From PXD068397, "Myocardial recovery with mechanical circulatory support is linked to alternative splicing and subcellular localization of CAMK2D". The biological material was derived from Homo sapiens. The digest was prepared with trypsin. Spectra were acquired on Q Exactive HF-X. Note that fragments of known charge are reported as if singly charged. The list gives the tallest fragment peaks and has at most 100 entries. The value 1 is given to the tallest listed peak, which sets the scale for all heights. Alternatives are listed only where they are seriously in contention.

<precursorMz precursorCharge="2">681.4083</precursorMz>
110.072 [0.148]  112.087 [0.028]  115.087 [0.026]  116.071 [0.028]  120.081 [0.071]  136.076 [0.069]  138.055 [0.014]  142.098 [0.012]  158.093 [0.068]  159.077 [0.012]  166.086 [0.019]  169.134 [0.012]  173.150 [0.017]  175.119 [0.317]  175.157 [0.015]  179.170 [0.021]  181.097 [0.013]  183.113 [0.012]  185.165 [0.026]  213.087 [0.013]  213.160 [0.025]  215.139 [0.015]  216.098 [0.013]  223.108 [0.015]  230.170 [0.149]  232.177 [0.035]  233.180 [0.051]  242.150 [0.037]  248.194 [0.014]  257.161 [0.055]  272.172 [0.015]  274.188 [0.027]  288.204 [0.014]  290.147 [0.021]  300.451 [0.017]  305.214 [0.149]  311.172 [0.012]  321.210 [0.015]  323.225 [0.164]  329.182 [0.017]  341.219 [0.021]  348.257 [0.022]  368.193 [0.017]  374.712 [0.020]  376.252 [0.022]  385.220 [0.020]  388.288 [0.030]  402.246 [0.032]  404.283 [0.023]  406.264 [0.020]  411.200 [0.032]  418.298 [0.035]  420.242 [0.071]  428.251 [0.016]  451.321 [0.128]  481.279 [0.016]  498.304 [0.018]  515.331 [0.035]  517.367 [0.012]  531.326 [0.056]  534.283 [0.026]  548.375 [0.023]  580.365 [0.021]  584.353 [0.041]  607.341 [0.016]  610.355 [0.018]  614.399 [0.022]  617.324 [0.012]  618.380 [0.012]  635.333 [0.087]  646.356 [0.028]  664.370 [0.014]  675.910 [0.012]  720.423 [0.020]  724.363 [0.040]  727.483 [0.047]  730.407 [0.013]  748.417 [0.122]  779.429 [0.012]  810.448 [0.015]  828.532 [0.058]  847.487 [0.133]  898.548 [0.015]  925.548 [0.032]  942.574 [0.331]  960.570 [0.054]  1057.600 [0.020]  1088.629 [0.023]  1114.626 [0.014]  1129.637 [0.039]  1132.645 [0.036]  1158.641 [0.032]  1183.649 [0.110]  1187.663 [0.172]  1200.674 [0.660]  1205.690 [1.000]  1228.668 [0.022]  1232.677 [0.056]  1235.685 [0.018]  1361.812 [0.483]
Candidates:
- (+304.21)-N(+0.98)NTLVLQVR, probability 0.99
Modified residues: a TMTpro tag on the N-terminus and deamidation on N1
Theoretical neutral mass: 1360.7999 Da
Intensity explained: 37%
Bond coverage: 8 of 8
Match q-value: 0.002
From protein: Titin (TTN, Q8WZ42)
Residues: 9229-9237
Species: Homo sapiens
Precursor neutral mass: 1360.802 Da
Order taken from the database: none
Peak labels: precursor (1361.812) | y8 (942.574) | y1 (175.119) | whole tag (305.214) | b5 (847.487) | b4 (748.417) | b3 (635.333) | b1 (420.242) | y1-NH3 (158.093) | y7 (828.532) | y2-NH3 (257.161) | b6 (960.570) | y6 (727.483) | y4 (515.331) | y8-NH3 (925.548) | y3 (402.246) | R-NH3 immonium (112.087) | y2 (274.188) | b2 (534.283) | b7 (1088.629) | y5 (614.399) | int(VLQ) (341.219) | y3-NH3 (385.220) | a4 (720.423) | y4-NH3 (498.304) | int(NTL) (329.182) | int(NTLV) (428.251) | a3 (607.341) | b4-H2O (730.407) | b3-H2O (617.324) | int(NTL-H2O) (311.172)